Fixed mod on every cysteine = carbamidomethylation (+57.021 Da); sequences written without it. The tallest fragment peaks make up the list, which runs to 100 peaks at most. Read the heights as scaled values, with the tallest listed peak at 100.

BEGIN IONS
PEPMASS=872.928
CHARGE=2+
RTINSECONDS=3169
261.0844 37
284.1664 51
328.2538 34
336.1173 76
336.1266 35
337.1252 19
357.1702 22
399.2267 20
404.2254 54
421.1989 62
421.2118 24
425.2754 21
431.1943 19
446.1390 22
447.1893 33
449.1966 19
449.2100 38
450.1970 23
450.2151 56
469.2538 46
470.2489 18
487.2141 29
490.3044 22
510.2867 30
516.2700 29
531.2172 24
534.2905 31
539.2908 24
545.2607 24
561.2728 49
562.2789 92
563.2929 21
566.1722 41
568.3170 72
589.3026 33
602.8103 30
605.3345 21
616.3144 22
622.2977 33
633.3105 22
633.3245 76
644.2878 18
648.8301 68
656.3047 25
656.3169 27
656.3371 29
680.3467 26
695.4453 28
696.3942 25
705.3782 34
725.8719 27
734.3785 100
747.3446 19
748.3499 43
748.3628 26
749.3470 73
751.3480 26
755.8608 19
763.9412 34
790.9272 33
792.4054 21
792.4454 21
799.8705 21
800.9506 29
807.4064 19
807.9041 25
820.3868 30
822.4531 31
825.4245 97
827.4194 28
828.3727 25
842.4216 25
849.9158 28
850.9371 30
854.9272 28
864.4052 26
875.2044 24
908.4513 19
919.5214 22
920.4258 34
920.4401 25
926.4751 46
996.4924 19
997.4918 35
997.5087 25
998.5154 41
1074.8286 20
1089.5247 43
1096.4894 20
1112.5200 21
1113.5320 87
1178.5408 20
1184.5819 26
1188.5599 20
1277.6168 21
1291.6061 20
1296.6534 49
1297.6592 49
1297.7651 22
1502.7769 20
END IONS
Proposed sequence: N[Deamidated]YGILADATEQVGQHK
Reliability: favoured
Observed mass: 1743.841 Da
Assignments: y2 = 284.1664; y4 = 469.2538; y5 = 568.3170; y7 = 825.4245; y8 = 926.4751; y9 = 997.5087; y10 = 1112.5200; y12 = 1296.6534; y12^2 = 648.8301; y13^2 = 705.3782; b3 = 336.1173; b4 = 449.1966; b5 = 562.2789; b6 = 633.3245; b7 = 748.3499; b9 = 920.4401; b15^2 = 799.8705; y7-H2O = 807.4064; y8-H2O = 908.4513; b2-H2O = 261.0844; b4-H2O = 431.1943; b5-NH3 = 545.2607; a5 = 534.2905; p-NH3^2 = 864.4052; y12+i = 1297.6592

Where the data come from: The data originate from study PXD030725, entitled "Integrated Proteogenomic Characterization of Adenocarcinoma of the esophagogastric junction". The origin of the sample is Homo sapiens. Proteomic and phosphoproteomic profiling of esophagogastric junction adenocarcinoma tumors and paired normal adjacent tissues from patients. The design supports tumor versus normal adjacent tissue comparisons and comparison of proteomic subtypes among tumors. Recorded for this sample: material: esophagogastric junction tissue. Protease: trypsin. The mass spectrometer was autoflex.